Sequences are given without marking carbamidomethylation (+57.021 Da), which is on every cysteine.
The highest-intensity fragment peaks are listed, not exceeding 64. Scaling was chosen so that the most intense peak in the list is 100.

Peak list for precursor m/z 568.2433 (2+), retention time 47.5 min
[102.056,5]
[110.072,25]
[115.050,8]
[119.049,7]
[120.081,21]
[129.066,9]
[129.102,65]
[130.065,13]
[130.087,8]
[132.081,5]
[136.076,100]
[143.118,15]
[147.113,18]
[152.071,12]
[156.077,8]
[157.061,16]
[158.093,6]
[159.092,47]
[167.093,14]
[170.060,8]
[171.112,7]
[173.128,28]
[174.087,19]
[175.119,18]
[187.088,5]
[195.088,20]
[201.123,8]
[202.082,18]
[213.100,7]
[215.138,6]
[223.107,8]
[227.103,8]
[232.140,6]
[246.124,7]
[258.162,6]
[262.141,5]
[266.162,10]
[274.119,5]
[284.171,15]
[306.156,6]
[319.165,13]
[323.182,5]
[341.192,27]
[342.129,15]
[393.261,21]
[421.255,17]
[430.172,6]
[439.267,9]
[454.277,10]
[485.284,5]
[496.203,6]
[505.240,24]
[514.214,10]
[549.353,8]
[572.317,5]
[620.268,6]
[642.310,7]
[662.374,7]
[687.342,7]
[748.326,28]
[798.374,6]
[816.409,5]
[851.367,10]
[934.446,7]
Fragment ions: y(1)-H2O (129.10); y(1)-NH3 (130.09); y(1) (147.11); immonium W (159.09); a(2) (174.09); b(2) (202.08); y(2) (262.14); y(3) (319.17); internal-WGAD (430.17); y(4) (505.24); y(5) (620.27); y(7) (748.33)
Top hit: NSWGADWGDK, probability 99%
Modifications: none; Monoisotopic mass: 1134.4730 Da; Mass error: -0.9 ppm; Bond coverage: 7 of 9; Neutral mass: 1134.472 Da

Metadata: Organism(s): Arabidopsis thaliana. Peptides were produced with trypsin as the protease. The fragmentation method was HCD, and the measurements were made on Q Exactive HF-X.